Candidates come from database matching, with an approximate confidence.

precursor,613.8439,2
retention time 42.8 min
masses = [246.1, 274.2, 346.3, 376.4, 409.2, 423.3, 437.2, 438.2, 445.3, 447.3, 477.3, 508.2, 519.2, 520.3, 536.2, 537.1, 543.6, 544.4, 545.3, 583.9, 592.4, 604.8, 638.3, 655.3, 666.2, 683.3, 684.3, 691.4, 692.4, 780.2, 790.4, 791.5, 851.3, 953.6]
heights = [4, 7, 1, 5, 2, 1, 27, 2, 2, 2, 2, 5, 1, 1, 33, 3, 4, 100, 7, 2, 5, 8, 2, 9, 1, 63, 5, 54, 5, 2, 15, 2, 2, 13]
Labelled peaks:
246.1 a2
274.2 b2
376.4 y1
437.2 b3
438.2 b3 M+1
447.3 y2
477.3 y6^2
508.2 a4
536.2 b4
537.1 b4 M+1
544.4 y3
545.3 y3 M+1
604.8 p-H2O^2
655.3 a5
683.3 b5
684.3 b5 M+1
691.4 y4
692.4 y4 M+1
790.4 y5
791.5 y5 M+1
953.6 y6
Proposed peptides:
* C(cam)LYVFPAK(tmt) | very strong, 99%
Chemical formula: C56[13C]4H92N11[15N]O13S | Calculated monoisotopic mass: 1225.6732 Da | Intensity explained: 93% | Backbone bonds with an ion: 6 of 7 | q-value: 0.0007 | Order not fixed by the main ion series: C1-L2

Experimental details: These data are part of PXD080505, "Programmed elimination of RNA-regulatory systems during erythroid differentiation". The study's record names Homo sapiens and Mus musculus. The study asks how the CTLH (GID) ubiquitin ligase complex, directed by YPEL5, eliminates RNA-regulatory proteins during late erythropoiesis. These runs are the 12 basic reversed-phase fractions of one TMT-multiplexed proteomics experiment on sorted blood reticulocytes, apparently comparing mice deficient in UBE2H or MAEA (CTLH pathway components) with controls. Sample conditions: material: sorted blood reticulocytes; method: TMT multiplexed, SPS-MS3 with FAIMS; fraction: BPRP fraction 10. The enzyme used for digestion was trypsin. Acquired with CID fragmentation. Fragment tolerance: 0.5 m/z.